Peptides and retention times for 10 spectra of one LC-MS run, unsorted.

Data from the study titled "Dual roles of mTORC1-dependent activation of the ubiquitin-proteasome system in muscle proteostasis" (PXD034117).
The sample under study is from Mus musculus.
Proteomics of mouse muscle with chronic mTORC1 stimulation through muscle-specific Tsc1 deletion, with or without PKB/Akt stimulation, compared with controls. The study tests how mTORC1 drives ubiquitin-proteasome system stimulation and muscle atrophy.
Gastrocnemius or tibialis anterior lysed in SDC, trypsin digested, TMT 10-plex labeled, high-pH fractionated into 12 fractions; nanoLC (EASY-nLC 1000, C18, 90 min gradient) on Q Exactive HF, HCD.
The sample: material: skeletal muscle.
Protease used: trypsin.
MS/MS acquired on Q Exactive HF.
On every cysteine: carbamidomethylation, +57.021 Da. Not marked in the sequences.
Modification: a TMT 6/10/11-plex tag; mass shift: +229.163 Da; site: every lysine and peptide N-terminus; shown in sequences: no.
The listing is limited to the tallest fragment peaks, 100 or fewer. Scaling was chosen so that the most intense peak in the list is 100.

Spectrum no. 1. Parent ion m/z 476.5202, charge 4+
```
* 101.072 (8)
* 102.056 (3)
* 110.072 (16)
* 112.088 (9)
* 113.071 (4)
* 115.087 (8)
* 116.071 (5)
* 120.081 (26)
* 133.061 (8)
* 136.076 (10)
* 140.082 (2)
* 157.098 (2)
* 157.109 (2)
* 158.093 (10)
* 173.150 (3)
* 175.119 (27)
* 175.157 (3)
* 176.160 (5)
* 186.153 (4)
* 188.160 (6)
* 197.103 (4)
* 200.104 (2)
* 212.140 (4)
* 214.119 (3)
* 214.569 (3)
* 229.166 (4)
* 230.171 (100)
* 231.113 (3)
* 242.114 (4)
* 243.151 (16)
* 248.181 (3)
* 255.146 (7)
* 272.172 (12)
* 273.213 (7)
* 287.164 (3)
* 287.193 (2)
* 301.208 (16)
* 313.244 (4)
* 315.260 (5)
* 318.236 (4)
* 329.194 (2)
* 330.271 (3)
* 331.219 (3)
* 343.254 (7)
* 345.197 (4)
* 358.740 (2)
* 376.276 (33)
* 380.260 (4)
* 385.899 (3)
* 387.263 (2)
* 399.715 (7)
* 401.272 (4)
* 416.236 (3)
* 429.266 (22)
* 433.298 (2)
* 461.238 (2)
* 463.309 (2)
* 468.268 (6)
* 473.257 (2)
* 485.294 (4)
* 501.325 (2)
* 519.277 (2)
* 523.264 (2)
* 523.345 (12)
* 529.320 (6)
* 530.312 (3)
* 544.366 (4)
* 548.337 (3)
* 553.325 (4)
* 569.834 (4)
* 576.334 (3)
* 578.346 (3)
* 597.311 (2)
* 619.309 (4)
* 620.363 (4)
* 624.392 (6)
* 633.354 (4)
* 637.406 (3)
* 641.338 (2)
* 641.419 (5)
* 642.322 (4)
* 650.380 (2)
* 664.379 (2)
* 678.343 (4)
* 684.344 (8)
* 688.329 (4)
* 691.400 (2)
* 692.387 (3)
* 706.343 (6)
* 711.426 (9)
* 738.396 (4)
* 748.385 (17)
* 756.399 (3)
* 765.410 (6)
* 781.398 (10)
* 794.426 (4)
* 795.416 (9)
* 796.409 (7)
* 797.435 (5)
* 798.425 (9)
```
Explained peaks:
175.12: y1 +R
272.17: y2 +P
485.29: y4 +GR
243.15: y4^2
798.43: y7 +PSE
399.72: y7^2
578.35: y8^2 +K
385.90: y8^3
301.21: b1 +A
429.27: b2 +Q
576.33: b3 +F
633.35: b4 +G
748.39: b5 +D
553.33: b6^2 +K
738.40: b10^2
157.11: y1-H2O
158.09: y1-NH3
255.15: y2-NH3
468.27: y4-NH3
597.31: y5-NH3
684.34: y6-NH3
781.40: y7-NH3
569.83: y8-NH3^2
273.21: a1
401.27: a2
548.34: a3
530.31: int. GDK
101.07: immonium Q
102.06: immonium E
112.09: immonium R-NH3
120.08: immonium F
230.17: cleaved tag
Assignment: AQFGDKPSEGRPR
Match probability: 99%
Retention time: 23.0 min

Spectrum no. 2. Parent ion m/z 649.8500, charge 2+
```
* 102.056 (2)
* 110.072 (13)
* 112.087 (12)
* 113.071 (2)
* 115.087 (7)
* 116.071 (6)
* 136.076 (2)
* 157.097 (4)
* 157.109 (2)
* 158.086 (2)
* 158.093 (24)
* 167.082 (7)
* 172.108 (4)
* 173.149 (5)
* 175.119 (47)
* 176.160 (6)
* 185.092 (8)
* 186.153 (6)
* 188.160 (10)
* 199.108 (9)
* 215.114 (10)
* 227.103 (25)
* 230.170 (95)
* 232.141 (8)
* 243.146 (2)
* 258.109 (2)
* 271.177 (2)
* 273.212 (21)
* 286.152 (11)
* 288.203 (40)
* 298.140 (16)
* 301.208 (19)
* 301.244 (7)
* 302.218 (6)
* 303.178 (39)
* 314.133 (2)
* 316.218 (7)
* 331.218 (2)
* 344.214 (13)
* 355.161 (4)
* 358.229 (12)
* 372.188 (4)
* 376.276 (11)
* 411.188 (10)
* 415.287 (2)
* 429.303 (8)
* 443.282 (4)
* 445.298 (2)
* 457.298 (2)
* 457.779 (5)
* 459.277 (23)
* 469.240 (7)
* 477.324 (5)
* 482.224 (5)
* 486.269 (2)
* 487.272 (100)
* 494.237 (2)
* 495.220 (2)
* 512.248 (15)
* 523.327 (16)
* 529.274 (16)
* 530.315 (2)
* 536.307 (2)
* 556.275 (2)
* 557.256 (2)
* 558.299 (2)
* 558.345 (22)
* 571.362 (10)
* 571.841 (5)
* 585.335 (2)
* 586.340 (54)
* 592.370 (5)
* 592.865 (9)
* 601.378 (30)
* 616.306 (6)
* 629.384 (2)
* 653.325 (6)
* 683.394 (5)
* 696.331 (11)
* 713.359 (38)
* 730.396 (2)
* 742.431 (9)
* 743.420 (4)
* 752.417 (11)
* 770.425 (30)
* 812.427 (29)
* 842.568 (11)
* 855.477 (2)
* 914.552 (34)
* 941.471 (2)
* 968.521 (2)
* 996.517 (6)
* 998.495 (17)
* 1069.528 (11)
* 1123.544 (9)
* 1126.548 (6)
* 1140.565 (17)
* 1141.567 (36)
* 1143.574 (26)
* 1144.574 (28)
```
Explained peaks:
175.12: y1 +R
232.14: y2 +G
303.18: y3 +A
529.27: y5 +PE
616.31: y6 +S
713.36: y7 +P
812.43: y8 +V
941.47: y9 +E
998.50: y10 +G
301.21: b1 +A
358.23: b2 +G
487.27: b3 +E
586.34: b4 +V
683.39: b5 +P
770.43: b6 +S
996.52: b8 +PE
157.11: y1-H2O
158.09: y1-NH3
215.11: y2-NH3
286.15: y3-NH3
512.25: y5-NH3
696.33: y7-NH3
752.42: b6-H2O
273.21: a1
459.28: a3
558.35: a4
742.43: a6
968.52: a8
157.10: int. PS-CO
167.08: int. PS-H2O
185.09: int. PS
199.11: int. PE-CO
227.10: int. PE
258.11: int. EAG
298.14: int. PEA
314.13: int. SPE
355.16: int. PEAG
411.19: int. PSPE
482.22: int. PSPEA
102.06: immonium E
112.09: immonium R-NH3
230.17: cleaved tag
Assignment: AGEVPSPEAGR
Match probability: 99%
Retention time: 25.0 min

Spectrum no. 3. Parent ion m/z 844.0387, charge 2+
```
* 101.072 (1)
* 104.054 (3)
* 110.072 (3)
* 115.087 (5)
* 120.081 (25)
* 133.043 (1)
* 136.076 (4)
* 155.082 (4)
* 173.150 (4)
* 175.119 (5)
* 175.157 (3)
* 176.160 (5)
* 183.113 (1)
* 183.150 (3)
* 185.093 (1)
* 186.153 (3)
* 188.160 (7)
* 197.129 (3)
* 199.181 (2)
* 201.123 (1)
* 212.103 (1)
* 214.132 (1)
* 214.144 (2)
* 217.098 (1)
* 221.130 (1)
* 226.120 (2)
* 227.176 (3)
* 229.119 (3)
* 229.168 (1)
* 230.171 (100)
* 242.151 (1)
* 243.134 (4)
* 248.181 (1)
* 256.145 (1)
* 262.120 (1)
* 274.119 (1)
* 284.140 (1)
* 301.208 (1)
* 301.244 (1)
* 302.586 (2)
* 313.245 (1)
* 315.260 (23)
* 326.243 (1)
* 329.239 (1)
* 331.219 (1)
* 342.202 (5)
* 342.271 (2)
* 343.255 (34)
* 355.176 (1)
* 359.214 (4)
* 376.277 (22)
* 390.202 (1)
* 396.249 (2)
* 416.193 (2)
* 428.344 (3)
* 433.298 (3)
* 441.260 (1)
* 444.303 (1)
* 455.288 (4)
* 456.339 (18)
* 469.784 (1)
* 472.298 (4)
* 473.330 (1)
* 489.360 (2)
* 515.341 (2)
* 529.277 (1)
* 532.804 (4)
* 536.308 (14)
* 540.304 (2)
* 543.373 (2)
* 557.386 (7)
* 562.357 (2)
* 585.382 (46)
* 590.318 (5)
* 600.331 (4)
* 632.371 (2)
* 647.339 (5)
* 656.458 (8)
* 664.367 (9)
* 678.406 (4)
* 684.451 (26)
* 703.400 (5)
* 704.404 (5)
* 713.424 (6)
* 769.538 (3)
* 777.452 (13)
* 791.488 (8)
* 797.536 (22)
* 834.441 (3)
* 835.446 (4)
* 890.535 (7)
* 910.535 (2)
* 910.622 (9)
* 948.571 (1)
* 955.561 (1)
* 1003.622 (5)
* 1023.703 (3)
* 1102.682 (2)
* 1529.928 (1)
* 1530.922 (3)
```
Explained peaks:
376.28: y1 +K
536.31: y2 +C
664.37: y3 +Q
777.45: y4 +L
890.54: y5 +I
1003.62: y6 +I
1102.68: y7 +V
343.26: b1 +L
456.34: b2 +L
585.38: b3 +E
684.45: b4 +V
797.54: b5 +I
910.62: b6 +I
1023.70: b7 +L
647.34: y3-NH3
315.26: a1
428.34: a2
557.39: a3
656.46: a4
769.54: a5
199.18: int. II-CO
201.12: int. EV-CO
227.18: int. II
229.12: int. EV
242.15: int. LQ
243.13: int. LE
326.24: int. VII
342.20: int. LEV
455.29: int. LEVI
101.07: immonium Q
133.04: immonium C(cam)
230.17: cleaved tag
Assignment: LLEVIILQCK
Match probability: 99%
Retention time: 91.2 min

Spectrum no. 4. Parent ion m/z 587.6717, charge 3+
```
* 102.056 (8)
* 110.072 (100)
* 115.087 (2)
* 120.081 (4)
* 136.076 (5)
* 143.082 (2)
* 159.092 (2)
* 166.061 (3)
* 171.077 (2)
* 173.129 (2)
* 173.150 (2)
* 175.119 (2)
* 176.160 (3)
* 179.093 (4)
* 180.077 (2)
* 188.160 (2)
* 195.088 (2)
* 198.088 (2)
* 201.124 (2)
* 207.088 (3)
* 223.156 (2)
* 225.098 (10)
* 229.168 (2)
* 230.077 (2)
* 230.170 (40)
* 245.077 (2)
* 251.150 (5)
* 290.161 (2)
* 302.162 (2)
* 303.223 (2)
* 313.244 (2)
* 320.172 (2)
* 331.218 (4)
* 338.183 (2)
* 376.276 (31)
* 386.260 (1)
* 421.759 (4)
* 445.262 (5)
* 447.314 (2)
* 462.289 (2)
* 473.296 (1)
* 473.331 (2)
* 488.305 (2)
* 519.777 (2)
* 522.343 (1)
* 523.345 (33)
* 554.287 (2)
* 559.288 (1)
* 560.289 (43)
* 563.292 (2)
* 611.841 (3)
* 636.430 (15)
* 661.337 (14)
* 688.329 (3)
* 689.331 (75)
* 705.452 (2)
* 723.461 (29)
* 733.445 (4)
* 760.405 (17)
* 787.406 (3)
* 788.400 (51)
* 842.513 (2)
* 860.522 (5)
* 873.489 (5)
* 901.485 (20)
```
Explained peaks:
376.28: y1 +K
523.35: y2 +F
636.43: y3 +I
723.46: y4 +S
860.52: y5 +H
331.22: b1 +T
445.26: b2 +N
560.29: b3 +D
689.33: b4 +E
788.40: b5 +V
901.49: b6 +I
519.78: b7^2 +H
563.29: b8^2 +S
705.45: y4-H2O
842.51: y5-H2O
421.76: y5-H2O^2
554.29: b8-H2O^2
303.22: a1
661.34: a4
760.41: a5
873.49: a6
173.13: int. SI-CO
201.12: int. SI
207.09: int. HS-H2O
223.16: int. IH-CO
225.10: int. HS
230.08: int. ND
245.08: int. DE
251.15: int. IH
320.17: int. IHS-H2O
338.18: int. IHS
102.06: immonium E
110.07: immonium H
120.08: immonium F
230.17: cleaved tag
Assignment: TNDEVIHSIFK
Match probability: 99%
Retention time: 57.5 min

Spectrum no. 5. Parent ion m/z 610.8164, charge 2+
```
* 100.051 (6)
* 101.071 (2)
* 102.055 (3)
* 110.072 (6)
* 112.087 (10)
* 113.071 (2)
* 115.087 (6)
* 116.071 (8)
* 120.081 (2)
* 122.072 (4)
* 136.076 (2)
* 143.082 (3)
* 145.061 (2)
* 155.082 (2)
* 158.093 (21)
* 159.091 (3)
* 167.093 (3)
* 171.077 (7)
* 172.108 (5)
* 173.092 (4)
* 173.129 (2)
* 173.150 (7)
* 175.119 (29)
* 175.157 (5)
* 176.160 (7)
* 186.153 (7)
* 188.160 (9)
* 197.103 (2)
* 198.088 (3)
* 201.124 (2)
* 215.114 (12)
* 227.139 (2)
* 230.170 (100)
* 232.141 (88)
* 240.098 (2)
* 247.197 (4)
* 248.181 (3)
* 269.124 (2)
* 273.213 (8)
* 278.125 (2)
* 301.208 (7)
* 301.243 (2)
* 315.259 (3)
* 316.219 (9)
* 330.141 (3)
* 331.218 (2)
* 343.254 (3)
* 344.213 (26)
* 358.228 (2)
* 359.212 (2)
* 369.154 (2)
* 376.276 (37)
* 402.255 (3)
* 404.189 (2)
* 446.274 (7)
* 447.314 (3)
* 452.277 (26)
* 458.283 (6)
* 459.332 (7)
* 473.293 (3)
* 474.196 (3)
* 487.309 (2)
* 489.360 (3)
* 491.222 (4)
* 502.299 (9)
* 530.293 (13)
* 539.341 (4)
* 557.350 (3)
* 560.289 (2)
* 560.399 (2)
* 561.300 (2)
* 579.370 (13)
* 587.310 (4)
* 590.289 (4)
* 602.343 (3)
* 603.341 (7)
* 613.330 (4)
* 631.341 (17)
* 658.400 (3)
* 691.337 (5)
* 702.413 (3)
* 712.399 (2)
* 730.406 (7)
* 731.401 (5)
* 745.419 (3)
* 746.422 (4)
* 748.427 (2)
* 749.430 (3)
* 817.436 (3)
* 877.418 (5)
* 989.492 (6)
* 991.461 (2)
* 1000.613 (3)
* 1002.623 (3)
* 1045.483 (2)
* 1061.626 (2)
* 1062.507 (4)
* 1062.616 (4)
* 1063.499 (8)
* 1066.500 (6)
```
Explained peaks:
175.12: y1 +R
232.14: y2 +G
404.19: y4 +GD
491.22: y5 +S
590.29: y6 +V
691.34: y7 +T
877.42: y8 +W
344.21: b1 +N
530.29: b2 +W
631.34: b3 +T
730.41: b4 +V
817.44: b5 +S
989.49: b7 +GD
158.09: y1-NH3
215.11: y2-NH3
330.14: y3-NH3
474.20: y5-NH3
613.33: b3-H2O
712.40: b4-H2O
316.22: a1
502.30: a2
603.34: a3
702.41: a4
112.09: immonium R-NH3
159.09: immonium W
230.17: cleaved tag
Assignment: NWTVSGDGR
Match probability: 99%
Retention time: 30.4 min

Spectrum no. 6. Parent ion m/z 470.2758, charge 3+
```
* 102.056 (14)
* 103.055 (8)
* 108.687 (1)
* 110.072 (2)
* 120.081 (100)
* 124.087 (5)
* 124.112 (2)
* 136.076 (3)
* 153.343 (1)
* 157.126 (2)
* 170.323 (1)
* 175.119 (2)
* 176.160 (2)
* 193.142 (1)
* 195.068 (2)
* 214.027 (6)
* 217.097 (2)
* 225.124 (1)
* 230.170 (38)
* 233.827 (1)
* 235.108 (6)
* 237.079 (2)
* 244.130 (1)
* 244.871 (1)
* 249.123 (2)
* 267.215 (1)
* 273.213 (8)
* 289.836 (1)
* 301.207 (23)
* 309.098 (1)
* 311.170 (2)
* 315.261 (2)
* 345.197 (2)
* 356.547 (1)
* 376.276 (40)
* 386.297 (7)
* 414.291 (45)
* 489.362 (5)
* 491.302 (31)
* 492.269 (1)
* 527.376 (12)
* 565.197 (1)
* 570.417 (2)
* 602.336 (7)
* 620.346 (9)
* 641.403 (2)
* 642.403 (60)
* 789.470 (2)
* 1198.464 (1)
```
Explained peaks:
376.28: y1 +K
491.30: y2 +D
620.35: y3 +E
301.21: b1 +A
414.29: b2 +L
527.38: b3 +L
642.40: b4 +D
789.47: b5 +F
602.34: y3-H2O
273.21: a1
386.30: a2
102.06: immonium E
120.08: immonium F
230.17: cleaved tag
Assignment: ALLDFEDK
Match probability: 99%
Retention time: 70.0 min

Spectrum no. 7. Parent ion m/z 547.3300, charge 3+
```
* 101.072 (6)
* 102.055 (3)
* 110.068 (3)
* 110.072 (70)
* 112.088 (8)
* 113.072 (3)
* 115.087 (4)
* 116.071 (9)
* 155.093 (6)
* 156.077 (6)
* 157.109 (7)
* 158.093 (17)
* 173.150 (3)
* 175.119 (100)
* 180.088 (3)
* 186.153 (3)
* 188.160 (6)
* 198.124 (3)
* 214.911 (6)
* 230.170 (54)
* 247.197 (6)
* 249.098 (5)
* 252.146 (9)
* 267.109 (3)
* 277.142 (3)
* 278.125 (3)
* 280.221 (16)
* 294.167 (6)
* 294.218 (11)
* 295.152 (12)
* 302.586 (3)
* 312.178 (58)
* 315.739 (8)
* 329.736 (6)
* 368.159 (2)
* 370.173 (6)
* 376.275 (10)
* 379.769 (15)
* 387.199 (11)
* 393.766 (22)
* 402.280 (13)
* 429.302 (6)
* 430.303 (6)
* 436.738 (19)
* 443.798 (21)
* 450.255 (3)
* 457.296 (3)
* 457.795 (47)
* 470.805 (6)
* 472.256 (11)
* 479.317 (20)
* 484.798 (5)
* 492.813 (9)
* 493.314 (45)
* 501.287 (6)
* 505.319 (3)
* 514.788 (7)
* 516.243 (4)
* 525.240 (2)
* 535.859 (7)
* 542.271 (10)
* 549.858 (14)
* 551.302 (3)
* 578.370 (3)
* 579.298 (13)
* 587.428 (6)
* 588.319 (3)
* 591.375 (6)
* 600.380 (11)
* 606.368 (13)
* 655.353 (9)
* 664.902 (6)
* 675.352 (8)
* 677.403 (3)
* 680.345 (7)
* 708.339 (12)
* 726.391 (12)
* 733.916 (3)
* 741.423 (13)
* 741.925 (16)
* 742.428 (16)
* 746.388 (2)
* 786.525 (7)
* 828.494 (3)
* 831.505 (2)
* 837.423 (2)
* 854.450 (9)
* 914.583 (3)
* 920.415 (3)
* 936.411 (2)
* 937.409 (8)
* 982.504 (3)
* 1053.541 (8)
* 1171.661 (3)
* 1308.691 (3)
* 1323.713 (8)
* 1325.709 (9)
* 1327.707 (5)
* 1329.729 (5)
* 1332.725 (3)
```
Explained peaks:
175.12: y1 +R
312.18: y2 +H
542.27: y4 +TE
655.35: y5 +I
726.39: y6 +A
854.45: y7 +Q
982.50: y8 +Q
1053.54: y9 +A
587.43: b1 +K
294.22: b1^2
329.74: b2^2 +A
786.53: b3 +Q
393.77: b3^2
914.58: b4 +Q
457.80: b4^2
493.31: b5^2 +A
549.86: b6^2 +I
600.38: b7^2 +T
664.90: b8^2 +E
157.11: y1-H2O
158.09: y1-NH3
294.17: y2-H2O
295.15: y2-NH3
525.24: y4-NH3
837.42: y7-NH3
484.80: b5-NH3^2
591.38: b7-H2O^2
249.10: int. EH-H2O
267.11: int. EH
368.16: int. TEH
101.07: immonium Q
102.06: immonium E
110.07: immonium H
112.09: immonium R-NH3
230.17: cleaved tag
Assignment: KAQQAITEHR
Match probability: 99%
Retention time: 19.2 min

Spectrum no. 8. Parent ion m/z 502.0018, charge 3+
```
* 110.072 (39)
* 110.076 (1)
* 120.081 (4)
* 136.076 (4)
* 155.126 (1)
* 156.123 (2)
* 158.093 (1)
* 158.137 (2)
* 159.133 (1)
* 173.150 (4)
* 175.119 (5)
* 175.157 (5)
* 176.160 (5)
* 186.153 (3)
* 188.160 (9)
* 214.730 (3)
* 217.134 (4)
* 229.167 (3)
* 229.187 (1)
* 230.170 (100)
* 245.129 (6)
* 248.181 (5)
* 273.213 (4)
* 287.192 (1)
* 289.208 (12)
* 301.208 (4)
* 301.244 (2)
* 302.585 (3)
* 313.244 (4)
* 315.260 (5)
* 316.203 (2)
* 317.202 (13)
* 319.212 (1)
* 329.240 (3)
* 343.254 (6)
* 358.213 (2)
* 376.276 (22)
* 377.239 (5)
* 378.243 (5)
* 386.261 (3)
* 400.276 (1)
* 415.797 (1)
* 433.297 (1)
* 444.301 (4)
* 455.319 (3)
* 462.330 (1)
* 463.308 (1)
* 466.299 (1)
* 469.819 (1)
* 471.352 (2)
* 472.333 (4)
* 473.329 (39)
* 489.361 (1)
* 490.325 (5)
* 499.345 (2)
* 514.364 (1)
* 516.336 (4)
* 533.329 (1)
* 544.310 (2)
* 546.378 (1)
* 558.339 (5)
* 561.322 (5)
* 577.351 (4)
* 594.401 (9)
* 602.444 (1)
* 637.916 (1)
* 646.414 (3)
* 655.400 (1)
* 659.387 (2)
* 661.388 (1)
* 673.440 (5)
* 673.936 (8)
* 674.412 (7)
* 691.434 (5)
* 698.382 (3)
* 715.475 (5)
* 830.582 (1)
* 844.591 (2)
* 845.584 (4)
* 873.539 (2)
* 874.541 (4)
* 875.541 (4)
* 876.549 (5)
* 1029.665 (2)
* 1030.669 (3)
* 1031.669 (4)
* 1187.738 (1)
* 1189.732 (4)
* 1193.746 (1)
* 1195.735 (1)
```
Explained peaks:
376.28: y1 +K
473.33: y2 +P
830.58: y3 +K
415.80: y3^2
594.40: y6^2 +PFL
317.20: b1 +S
561.32: b3 +PF
674.41: b4 +L
1031.67: b5 +K
516.34: b5^2
455.32: y2-H2O
289.21: a1
386.26: a2
533.33: a3
646.41: a4
358.21: int. PFL
715.48: int. PFLK
120.08: immonium F
230.17: cleaved tag
Assignment: SPFLKPK
Match probability: 99%
Retention time: 44.3 min

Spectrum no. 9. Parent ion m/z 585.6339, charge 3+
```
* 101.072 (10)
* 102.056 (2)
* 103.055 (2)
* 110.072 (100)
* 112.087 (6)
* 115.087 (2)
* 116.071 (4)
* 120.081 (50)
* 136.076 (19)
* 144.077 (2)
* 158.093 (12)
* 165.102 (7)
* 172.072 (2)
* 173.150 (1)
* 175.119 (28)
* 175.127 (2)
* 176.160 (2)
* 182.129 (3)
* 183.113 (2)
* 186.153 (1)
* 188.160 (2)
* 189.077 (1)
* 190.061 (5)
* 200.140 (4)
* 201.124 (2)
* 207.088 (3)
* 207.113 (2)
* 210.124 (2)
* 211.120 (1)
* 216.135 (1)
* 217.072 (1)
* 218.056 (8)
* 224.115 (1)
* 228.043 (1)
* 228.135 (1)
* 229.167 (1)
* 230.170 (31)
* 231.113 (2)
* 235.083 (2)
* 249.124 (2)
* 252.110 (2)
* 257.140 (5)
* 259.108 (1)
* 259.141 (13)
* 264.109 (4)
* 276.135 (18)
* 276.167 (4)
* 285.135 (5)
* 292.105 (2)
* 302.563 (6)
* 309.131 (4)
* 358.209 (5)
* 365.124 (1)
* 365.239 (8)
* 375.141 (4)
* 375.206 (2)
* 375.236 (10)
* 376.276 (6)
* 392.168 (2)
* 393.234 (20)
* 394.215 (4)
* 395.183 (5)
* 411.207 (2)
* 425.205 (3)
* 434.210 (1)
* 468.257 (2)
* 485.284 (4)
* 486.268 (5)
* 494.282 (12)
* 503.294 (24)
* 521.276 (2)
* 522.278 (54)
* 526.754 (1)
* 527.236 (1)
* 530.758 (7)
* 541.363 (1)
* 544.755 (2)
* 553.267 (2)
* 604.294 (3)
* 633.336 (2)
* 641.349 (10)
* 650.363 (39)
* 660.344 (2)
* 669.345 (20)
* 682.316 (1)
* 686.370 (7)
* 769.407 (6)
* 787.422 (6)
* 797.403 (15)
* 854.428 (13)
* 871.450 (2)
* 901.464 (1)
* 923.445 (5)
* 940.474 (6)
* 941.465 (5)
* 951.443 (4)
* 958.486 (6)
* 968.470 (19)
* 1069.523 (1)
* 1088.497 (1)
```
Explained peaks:
175.12: y1 +R
276.17: y2 +T
375.24: y3 +V
503.29: y4 +Q
650.36: y5 +F
787.42: y6 +H
394.22: y6^2
901.46: y7 +N
958.49: y8 +G
393.23: b1 +Y
522.28: b2 +E
669.35: b3 +F
797.40: b4 +Q
854.43: b5 +G
968.47: b6 +N
553.27: b7^2 +H
158.09: y1-NH3
259.14: y2-NH3
358.21: y3-NH3
485.28: y4-H2O
486.27: y4-NH3
633.34: y5-NH3
769.41: y6-H2O
940.47: y8-H2O
941.47: y8-NH3
1069.52: y9-NH3
951.44: b6-NH3
1088.50: b7-NH3
544.76: b7-NH3^2
682.32: b9-NH3^2
365.24: a1
494.28: a2
641.35: a3
144.08: int. GN-CO
172.07: int. GN
183.11: int. VT-H2O
200.14: int. QV-CO
201.12: int. VT
224.12: int. NH-CO
228.14: int. QV
252.11: int. NH
257.14: int. HF-CO
276.14: int. FQ
285.14: int. HF
309.13: int. GNH
375.21: int. FQV
527.24: int. NHFQ
101.07: immonium Q
102.06: immonium E
110.07: immonium H
112.09: immonium R-NH3
120.08: immonium F
136.08: immonium Y
230.17: cleaved tag
Assignment: YEFQGNHFQVTR
Match probability: 99%
Retention time: 40.9 min

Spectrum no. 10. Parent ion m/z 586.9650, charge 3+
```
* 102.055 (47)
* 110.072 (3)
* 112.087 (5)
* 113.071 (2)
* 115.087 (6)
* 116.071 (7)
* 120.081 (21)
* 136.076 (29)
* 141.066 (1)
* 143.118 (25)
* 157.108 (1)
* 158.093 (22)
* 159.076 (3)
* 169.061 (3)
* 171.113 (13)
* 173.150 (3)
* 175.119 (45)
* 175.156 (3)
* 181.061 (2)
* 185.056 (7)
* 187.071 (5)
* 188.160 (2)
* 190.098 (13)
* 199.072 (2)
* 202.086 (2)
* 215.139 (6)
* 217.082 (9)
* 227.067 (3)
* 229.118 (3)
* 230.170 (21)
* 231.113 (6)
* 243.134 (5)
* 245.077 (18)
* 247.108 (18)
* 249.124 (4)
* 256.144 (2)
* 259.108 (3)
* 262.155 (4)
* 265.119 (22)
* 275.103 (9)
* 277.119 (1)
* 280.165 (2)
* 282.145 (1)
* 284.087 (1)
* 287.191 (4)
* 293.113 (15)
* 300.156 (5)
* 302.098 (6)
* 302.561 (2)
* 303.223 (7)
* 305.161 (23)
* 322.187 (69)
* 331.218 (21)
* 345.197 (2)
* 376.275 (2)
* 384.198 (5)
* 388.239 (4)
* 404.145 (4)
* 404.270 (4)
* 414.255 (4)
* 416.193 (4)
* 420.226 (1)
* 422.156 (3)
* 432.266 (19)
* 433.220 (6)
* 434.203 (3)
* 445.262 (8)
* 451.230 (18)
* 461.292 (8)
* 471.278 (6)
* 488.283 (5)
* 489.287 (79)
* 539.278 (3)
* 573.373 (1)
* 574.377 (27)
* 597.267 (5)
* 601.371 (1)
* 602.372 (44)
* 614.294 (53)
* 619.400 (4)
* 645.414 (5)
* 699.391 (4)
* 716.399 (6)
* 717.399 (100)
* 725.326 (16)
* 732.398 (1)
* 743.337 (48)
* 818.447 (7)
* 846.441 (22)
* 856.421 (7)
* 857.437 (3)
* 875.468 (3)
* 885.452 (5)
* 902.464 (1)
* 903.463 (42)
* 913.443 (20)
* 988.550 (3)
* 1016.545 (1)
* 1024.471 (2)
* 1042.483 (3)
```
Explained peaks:
175.12: y1 +R
322.19: y2 +F
451.23: y3 +E
614.29: y4 +Y
743.34: y5 +E
856.42: y6 +L
913.44: y7 +G
1042.48: y8 +E
331.22: b1 +T
432.27: b2 +T
489.29: b3 +G
602.37: b4 +L
717.40: b5 +D
846.44: b6 +E
903.46: b7 +G
1016.55: b8 +L
157.11: y1-H2O
158.09: y1-NH3
305.16: y2-NH3
433.22: y3-H2O
434.20: y3-NH3
597.27: y4-NH3
725.33: y5-H2O
1024.47: y8-H2O
414.26: b2-H2O
471.28: b3-H2O
699.39: b5-H2O
885.45: b7-H2O
303.22: a1
404.27: a2
461.29: a3
574.38: a4
818.45: a6
875.47: a7
988.55: a8
141.07: int. TG-H2O
143.12: int. GL-CO
159.08: int. TG
169.06: int. EG-H2O
171.11: int. GL
187.07: int. EG
215.14: int. LE-CO
217.08: int. DE-CO
227.07: int. DE-H2O
229.12: int. LD
243.13: int. LE
245.08: int. DE
249.12: int. EF-CO
259.11: int. EF-H2O
265.12: int. EY-CO
275.10: int. EY-H2O
277.12: int. EF
282.15: int. EGL-H2O
284.09: int. DEG-H2O
293.11: int. EY
300.16: int. EGL
302.10: int. DEG
404.15: int. EYE-H2O
422.16: int. EYE
102.06: immonium E
112.09: immonium R-NH3
120.08: immonium F
136.08: immonium Y
230.17: cleaved tag
Assignment: TTGLDEGLEYEFR
Match probability: 99%
Retention time: 62.7 min